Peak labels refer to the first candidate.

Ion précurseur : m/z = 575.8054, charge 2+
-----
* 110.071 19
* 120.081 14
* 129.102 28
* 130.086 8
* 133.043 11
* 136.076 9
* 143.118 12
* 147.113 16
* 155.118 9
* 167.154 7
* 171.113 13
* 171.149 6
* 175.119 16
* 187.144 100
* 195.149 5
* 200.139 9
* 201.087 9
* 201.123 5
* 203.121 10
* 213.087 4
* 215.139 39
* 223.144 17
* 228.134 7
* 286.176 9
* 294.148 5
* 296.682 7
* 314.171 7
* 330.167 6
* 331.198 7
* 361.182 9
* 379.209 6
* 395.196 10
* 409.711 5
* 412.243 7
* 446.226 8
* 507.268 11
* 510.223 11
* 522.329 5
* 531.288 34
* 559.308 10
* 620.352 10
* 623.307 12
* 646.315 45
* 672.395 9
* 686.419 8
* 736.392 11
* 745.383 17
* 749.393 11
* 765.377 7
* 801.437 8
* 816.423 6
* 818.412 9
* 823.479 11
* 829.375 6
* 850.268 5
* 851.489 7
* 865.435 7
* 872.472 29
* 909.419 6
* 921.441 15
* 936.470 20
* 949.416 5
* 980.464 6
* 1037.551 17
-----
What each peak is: [(129.102, "y1-H2O"), (130.086, "y1-NH3"), (147.113, "y1"), (187.144, "a2"), (215.139, "b2"), (286.176, "b3"), (294.148, "y2"), (314.171, "int(LAE)"), (330.167, "int(IDT)"), (331.198, "y3-CH4SO"), (395.196, "y3"), (446.226, "y4-CH4SO"), (510.223, "y4"), (559.308, "y5-CH4SO"), (623.307, "y5"), (672.395, "y6-CH4SO"), (736.392, "y6"), (801.437, "y7-CH4SO"), (865.435, "y7"), (872.472, "y8-CH4SO"), (936.470, "y8")]
Call: TLAEIIDTM(ox)K (99%)
PTMs: oxidation on M9
Theoretical neutral mass: 1149.5951 Da
Explained intensity: 44%
Protein match: UDP-N-acetylmuramoyl-L-alanyl-D-glutamate--2,6-diaminopimelate ligase (murE, A0A857DM54)
Residues: 7-16
Organism: Dehalobacter restrictus

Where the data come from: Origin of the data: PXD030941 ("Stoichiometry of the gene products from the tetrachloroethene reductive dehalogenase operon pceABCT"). The sample was obtained from Dehalobacter restrictus. Enzymatic digestion was performed using trypsin. Acquisition details: instrument Orbitrap Exploris 480, fragmentation HCD.